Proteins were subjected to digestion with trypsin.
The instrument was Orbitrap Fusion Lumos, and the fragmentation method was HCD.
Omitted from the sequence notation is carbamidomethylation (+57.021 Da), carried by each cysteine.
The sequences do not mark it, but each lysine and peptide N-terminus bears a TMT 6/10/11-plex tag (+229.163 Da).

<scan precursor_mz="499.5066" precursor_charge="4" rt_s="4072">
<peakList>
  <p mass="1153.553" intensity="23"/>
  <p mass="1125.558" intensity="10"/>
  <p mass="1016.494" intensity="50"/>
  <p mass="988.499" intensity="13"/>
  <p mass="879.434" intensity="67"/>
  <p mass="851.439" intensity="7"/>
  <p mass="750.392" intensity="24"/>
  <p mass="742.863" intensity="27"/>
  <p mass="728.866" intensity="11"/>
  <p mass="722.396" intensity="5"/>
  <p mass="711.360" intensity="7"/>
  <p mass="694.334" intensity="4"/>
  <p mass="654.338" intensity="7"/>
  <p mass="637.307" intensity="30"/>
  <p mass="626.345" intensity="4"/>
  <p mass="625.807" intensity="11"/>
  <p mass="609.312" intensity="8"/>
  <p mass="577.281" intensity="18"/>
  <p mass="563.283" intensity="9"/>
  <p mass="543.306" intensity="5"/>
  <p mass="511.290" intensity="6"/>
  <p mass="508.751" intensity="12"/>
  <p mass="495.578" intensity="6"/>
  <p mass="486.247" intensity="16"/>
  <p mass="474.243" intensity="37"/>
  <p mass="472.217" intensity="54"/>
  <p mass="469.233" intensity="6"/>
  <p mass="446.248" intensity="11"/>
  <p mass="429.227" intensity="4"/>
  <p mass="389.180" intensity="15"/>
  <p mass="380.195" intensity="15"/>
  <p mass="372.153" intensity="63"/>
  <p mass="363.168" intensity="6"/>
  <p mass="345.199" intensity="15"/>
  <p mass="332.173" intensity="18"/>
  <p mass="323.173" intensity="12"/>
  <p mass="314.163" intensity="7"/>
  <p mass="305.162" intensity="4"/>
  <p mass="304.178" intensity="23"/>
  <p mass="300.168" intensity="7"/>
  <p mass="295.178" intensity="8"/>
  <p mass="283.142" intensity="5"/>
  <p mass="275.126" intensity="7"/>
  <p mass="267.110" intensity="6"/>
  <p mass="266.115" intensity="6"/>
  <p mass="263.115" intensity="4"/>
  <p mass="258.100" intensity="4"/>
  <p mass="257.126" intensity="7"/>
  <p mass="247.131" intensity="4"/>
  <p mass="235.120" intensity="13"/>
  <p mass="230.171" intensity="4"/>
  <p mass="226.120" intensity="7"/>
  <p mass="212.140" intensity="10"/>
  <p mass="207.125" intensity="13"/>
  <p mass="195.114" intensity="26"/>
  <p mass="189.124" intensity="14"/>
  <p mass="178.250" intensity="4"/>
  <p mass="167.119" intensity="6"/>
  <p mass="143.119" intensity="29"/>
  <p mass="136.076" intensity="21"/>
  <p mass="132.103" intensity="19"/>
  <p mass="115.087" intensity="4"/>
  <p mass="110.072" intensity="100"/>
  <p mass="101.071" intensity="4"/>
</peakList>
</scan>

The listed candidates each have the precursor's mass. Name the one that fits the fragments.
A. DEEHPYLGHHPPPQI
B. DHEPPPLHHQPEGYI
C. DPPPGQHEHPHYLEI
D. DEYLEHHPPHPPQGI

Final answer: D, DEYLEHHPPHPPQGI. Count the b and y ions that match: 3 for A, 2 for B, 4 for C and 15 for D.

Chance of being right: 0.99
Ions assigned: 101.071 is Q immonium, 110.072 is H immonium, 132.103 is y1, 136.076 is Y immonium, 167.119 is int PP-28, 189.124 is y2, 195.114 is int PP, 207.125 is int HP-28, 226.120 is int PQ, 230.171 is cleaved tag, 235.120 is int HP, 247.131 is int HH-28, 267.110 is int EH, 275.126 is int HH, 283.142 is int PQG, 323.173 is int PPQ, 332.173 is int HPP, 345.199 is b1, 380.195 is int LEH, 429.227 is int PPHP, 446.248 is a2, 469.233 is int HHPP, 474.243 is b2, 495.578 is b10^3+, 508.751 is b6^2+, 511.290 is y5, 577.281 is b7^2+, 609.312 is a3, 625.807 is b8^2+, 637.307 is b3, 654.338 is int PPHPPQ, 722.396 is a4, 742.863 is b10^2+, 750.392 is b4, 851.439 is a5, 879.434 is b5, 988.499 is a6, 1016.494 is b6, 1125.558 is a7, 1153.553 is b7